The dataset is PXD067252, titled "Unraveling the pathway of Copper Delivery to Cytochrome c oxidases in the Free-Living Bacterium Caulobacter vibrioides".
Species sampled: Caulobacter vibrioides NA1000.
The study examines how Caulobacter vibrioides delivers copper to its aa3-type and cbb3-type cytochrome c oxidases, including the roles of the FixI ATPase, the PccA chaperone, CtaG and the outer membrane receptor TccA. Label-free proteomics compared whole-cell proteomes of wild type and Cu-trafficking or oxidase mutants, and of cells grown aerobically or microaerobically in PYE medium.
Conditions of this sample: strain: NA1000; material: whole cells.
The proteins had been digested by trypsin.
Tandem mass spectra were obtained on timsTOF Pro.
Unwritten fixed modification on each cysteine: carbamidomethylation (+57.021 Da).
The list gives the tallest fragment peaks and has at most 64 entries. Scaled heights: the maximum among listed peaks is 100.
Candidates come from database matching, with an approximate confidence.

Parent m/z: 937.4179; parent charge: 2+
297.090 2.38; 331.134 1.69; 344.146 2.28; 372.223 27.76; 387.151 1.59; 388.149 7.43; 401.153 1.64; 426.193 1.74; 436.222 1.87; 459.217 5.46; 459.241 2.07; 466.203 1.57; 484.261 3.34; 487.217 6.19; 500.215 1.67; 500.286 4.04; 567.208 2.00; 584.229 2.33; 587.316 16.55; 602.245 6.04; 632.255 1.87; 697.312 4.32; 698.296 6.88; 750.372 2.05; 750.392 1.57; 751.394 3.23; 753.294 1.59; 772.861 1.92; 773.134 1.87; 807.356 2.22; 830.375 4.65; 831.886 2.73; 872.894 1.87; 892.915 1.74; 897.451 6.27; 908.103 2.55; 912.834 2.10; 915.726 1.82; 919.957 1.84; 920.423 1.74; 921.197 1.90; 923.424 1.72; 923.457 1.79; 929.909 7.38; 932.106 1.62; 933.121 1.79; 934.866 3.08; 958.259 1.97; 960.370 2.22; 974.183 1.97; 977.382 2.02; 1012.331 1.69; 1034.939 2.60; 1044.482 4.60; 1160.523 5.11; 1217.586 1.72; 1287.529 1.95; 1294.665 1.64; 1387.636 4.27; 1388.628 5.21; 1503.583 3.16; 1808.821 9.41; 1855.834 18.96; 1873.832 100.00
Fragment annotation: y3 372.223, y4 500.286, y5 587.316, y6 750.372, y7 897.451, y8 1044.482, y11 1387.636, b4 388.149, b5 487.217, b6 602.245, b9 977.382, b11 1287.529, b6-H2O 584.229, b7-H2O 697.312, b7-NH3 698.296, b9-NH3 960.370, prec 1873.832, DLD internal 344.146, DGVD internal 387.151, y11 iso1 1388.628
Suggested sequence: NTDGVDLDM(+15.99)FYSQPQK [99%]
Modified residues: oxidation on M9 | Chemical formula: C80H120N20O30S | Backbone bonds with an ion: 9 of 15 | Neutral mass: 1872.821 Da | Order not fixed by the main ion series: N1-G4, L7-D8, P14-K16